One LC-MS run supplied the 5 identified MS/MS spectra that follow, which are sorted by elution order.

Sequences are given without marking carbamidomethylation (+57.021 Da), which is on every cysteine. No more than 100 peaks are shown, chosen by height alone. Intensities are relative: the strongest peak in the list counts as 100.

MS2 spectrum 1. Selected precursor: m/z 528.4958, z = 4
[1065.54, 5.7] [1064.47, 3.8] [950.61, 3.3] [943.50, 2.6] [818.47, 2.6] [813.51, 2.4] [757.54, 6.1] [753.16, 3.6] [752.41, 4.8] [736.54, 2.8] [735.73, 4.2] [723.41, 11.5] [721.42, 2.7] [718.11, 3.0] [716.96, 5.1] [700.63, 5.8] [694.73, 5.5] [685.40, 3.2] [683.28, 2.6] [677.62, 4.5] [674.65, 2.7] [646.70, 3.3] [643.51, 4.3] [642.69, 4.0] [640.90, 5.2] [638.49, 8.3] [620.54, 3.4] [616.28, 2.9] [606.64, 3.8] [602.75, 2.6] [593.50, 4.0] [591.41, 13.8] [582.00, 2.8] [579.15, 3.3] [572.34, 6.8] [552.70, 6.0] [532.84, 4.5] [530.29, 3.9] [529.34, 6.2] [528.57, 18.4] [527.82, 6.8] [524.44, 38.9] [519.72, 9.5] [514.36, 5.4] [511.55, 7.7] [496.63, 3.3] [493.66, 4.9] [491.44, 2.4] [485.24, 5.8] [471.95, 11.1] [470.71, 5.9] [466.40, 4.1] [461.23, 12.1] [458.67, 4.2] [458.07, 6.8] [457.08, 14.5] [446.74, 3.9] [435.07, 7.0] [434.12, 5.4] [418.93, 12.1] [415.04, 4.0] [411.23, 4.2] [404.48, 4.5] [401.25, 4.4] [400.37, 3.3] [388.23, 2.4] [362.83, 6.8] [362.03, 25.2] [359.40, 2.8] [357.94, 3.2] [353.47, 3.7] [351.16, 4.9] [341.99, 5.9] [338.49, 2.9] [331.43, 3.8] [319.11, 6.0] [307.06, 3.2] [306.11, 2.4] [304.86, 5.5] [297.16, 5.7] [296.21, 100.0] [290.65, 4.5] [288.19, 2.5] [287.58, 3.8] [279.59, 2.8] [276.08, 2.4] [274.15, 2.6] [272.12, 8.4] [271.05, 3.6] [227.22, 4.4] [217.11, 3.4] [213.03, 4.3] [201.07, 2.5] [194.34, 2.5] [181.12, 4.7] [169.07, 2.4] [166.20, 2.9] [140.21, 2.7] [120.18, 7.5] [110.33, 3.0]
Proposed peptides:
- HGEHFDLIDPEDDPRYR (very strong, 99%)
Modifications: none; Matched intensity: 30%
Explained peaks: F immonium (120.18), a3+ (296.21), b6++ (362.03), b7++ (418.93), b4+ (461.23), y4+ (591.41), y10++ (638.49), b6+ (723.41), b9+ (1064.47)

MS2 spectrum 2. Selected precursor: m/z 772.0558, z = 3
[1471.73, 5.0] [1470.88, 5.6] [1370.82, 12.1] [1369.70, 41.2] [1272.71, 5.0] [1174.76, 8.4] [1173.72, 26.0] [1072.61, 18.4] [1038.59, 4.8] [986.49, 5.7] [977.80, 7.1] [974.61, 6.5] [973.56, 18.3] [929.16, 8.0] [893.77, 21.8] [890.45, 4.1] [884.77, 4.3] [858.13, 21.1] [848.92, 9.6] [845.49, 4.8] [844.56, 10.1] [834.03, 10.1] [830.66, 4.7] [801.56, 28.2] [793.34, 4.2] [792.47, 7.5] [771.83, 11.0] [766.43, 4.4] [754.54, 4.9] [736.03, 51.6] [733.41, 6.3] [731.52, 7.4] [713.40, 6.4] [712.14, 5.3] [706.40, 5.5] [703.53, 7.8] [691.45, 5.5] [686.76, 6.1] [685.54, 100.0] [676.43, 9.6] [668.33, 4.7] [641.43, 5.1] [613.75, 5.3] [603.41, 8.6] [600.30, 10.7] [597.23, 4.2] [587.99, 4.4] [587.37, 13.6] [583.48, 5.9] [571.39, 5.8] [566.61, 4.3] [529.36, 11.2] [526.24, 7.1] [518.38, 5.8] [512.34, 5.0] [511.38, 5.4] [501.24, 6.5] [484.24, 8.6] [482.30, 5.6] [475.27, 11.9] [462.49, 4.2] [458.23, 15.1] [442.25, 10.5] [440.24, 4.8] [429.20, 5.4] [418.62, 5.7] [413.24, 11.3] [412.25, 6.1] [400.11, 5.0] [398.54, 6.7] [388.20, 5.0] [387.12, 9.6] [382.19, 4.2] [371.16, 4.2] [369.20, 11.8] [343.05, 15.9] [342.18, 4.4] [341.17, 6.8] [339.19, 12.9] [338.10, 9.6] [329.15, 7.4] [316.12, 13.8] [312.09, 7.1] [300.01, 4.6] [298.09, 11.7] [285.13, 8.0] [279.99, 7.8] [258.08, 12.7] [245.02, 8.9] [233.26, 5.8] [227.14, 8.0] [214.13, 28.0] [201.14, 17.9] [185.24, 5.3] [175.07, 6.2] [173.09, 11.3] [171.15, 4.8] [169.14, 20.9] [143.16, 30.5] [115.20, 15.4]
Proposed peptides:
- AAAEDAALMTPVTVELQQHYR (very strong, 99%)
Modifications: none; Matched intensity: 56%; Source protein: Alpha/beta hydrolase (KEC54_00270, A0AAX3WH99); Organism: Methylorubrum extorquens
Explained peaks: a2+ (115.20), b2+ (143.16), y1+ (175.07), b3+ (214.13), y2+ (338.10), b4+ (343.05), b5-H2O+ (440.24), b5+ (458.23), y3+ (475.27), a6+ (501.24), b6+ (529.36), b12++ (571.39), y9++ (587.37), b7+ (600.30), y4+ (603.41), y11-H2O++ (676.43), y11++ (685.54), y5+ (731.52), y12++ or b15++ (736.03), y13++ (801.56), y6+ (844.56), y6+ isotope (845.49), y14++ (858.13), y15++ (893.77), y16++ (929.16), y7+ (973.56), y7+ isotope (974.61), y17++ (986.49), y8+ (1072.61), y9+ (1173.72), y9+ isotope (1174.76), y10+ (1272.71), y11+ (1369.70), y11+ isotope (1370.82)

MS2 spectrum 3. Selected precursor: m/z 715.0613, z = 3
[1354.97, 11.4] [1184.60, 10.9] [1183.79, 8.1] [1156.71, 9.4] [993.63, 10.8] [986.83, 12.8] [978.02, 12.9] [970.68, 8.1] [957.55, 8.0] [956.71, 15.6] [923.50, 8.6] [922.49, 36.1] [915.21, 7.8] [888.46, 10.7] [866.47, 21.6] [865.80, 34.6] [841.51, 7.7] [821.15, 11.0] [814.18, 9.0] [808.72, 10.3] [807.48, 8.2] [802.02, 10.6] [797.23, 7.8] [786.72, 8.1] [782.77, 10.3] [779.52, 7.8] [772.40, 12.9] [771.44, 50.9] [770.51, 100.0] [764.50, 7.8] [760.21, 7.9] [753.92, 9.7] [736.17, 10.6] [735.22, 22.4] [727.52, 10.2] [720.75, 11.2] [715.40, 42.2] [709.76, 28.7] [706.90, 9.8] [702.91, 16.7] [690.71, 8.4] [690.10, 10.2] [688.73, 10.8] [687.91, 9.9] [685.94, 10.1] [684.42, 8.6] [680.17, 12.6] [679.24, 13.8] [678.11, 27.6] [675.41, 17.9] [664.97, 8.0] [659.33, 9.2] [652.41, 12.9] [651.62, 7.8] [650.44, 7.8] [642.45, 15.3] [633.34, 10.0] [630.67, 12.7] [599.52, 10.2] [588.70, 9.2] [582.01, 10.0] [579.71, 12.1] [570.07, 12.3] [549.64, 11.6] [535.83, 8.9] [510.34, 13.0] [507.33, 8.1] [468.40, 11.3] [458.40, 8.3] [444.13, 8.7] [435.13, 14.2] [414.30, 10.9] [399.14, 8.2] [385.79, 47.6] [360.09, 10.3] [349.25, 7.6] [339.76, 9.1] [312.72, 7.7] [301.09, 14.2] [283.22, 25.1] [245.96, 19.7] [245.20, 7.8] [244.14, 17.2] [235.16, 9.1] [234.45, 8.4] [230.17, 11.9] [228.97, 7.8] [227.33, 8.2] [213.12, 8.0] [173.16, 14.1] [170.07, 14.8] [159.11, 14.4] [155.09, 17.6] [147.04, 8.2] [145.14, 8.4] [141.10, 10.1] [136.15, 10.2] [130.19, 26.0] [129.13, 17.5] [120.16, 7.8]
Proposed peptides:
- ATQINFNPTWTVPASIVRK (very strong, 99%)
Modifications: none; Matched intensity: 34%; Source protein: L,D-transpeptidase family protein (KEC54_08040, A0A1P8QIM4); Organism: Methylorubrum extorquens
Explained peaks: F immonium (120.16), y1-H2O+ (129.13), a2+ (145.14), y1+ (147.04), b2-H2O+ (155.09), W immonium (159.11), b2+ (173.16), b3-H2O+ (283.22), b3+ (301.09), y7++ (385.79), b4+ (414.30), b5-H2O+ (510.34), b6+ (675.41), y12++ (678.11), y13++ (735.22), y7+ (770.51), y14++ (808.72), y15++ (865.80), y16++ (922.49), y9+ (970.68), y10+ (1156.71), y12+ (1354.97)

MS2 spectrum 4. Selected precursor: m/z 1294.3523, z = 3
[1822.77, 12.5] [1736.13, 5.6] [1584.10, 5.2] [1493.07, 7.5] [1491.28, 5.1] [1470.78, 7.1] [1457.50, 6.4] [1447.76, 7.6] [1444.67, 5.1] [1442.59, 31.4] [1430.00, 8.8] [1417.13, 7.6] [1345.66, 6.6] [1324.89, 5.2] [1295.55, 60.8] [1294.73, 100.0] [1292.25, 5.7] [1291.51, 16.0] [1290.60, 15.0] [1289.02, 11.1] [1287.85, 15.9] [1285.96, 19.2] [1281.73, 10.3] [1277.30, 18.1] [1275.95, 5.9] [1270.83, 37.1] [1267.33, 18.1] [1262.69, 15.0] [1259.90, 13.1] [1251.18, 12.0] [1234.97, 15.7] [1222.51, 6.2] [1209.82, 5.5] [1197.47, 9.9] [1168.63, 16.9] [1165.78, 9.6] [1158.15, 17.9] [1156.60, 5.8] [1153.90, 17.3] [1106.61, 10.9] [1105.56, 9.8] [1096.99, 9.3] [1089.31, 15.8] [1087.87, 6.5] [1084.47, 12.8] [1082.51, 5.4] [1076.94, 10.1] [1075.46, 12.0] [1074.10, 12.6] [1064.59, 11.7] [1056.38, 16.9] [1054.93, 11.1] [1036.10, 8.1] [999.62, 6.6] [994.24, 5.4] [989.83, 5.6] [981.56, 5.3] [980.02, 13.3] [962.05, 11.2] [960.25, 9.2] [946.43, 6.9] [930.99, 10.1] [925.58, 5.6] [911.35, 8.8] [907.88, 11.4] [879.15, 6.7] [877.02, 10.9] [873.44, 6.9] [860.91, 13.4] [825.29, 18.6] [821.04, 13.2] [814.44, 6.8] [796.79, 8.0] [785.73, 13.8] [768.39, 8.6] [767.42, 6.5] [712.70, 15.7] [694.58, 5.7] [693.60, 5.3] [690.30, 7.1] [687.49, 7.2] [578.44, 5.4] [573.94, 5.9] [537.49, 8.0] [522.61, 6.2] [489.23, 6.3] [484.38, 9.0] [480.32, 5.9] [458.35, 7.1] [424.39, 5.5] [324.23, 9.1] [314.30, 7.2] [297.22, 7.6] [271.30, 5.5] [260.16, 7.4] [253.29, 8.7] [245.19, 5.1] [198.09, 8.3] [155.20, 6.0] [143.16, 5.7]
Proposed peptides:
- KAAAAAEVSTVPGFLGVIESPEHAVTIADEIGYPVMIK (strong, 90%)
Modifications: none; Matched intensity: 14%; Source protein: propionyl-CoA carboxylase (pccA, Q84FZ0); Organism: Methylorubrum extorquens
Explained peaks: y2+ (260.16), b3+ (271.30), b4-H2O+ (324.23), b6+ (484.38), b17++ (785.73), y16++ (879.15), b11-H2O+ (981.56), b11+ (999.62), y21++ (1156.60), b24-H2O++ (1158.15), y23++ (1234.97), b26++ (1267.33), y24++ (1291.51), b29++ (1417.13), b16+ (1470.78), y28++ (1491.28)

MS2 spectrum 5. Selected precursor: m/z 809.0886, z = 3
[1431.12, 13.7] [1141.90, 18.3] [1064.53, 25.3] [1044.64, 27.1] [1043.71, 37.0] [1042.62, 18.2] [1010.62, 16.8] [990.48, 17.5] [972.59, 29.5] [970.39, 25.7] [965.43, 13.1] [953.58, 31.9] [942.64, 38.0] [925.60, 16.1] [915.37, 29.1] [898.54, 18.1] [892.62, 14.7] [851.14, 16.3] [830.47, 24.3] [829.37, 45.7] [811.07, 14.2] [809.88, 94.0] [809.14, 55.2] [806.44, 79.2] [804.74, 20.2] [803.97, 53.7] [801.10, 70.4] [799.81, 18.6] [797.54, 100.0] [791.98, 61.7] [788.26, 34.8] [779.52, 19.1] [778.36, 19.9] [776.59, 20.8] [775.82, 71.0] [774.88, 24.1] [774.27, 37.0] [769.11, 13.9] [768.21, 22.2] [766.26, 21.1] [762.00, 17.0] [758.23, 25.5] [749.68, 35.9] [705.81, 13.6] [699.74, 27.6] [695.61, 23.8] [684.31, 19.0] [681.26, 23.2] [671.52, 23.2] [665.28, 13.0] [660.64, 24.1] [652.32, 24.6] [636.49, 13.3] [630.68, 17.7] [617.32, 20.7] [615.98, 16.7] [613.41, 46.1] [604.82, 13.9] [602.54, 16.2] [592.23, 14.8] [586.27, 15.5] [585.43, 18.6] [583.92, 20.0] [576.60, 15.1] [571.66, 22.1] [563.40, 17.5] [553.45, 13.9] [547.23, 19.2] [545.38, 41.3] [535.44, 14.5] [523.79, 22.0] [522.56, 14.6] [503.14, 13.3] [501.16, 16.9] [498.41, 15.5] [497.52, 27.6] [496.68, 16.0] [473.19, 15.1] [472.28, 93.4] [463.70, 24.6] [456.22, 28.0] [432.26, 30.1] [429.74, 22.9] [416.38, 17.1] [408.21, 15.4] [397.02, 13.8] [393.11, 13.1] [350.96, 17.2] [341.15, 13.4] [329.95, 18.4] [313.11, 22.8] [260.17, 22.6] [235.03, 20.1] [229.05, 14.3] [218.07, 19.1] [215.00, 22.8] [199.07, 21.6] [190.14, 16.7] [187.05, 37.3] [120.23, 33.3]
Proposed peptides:
- GCPTFGPLGPWLVTLDEIPDLK (very strong, 99%)
Modifications: only the fixed ones; Matched intensity: 15%
Explained peaks: F immonium (120.23), a2+ (190.14), b2+ (218.07), y2+ (260.17), y4+ (472.28), y4+ isotope (473.19), y9++ (522.56), b5+ (563.40), y5+ (585.43), y7+ (829.37), y8+ (942.64), y9+ (1043.71), y9+ isotope (1044.64)

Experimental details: Organism of origin: Methylorubrum extorquens PA1. Recorded for this sample: strain: PA1; material: bacterial cells; setting: in planta (Arabidopsis thaliana phyllosphere). The digestion used trypsin. Tandem mass spectra were obtained on Orbitrap Fusion by means of HCD fragmentation. Low-resolution MS/MS; allow 0.5 m/z on fragment masses.